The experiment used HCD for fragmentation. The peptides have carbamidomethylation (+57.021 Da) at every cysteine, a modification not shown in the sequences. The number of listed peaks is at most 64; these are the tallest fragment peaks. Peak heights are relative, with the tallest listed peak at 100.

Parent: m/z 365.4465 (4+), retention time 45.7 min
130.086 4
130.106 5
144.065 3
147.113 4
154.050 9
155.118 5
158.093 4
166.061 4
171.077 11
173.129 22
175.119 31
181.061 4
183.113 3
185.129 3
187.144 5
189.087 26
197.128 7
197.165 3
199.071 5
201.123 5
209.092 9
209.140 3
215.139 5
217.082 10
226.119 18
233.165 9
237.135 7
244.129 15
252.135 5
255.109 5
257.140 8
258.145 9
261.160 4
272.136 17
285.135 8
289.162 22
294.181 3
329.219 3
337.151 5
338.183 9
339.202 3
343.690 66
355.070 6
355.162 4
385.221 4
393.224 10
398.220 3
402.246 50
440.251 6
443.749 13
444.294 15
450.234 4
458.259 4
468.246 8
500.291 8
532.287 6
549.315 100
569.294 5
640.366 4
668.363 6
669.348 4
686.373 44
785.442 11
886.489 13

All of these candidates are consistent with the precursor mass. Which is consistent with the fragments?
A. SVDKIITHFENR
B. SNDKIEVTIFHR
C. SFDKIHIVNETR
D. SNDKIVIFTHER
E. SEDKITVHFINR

Option E.

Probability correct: 99%
Assignments: 158.093 -> y1-17; 173.129 -> int TV-28; 175.119 -> y1; 183.113 -> int TV-18; 187.144 -> int IT-28; 189.087 -> a2; 197.128 -> int IT-18; 199.071 -> b2-18; 201.123 -> int TV; 209.140 -> int VH-28; 215.139 -> int IT; 217.082 -> b2; 233.165 -> int FI-28; 237.135 -> int VH; 244.129 -> int DK; 257.140 -> int HF-28; 261.160 -> int FI; 272.136 -> y2-17; 285.135 -> int HF; 289.162 -> y2; 338.183 -> int TVH; 343.690 -> y5^2+; 385.221 -> y3-17; 393.224 -> y6^2+; 398.220 -> int HFI; 402.246 -> y3; 443.749 -> y7^2+; 458.259 -> int DKIT; 500.291 -> y8^2+; 532.287 -> y4-17; 549.315 -> y4; 669.348 -> y5-17; 686.373 -> y5; 785.442 -> y6; 886.489 -> y7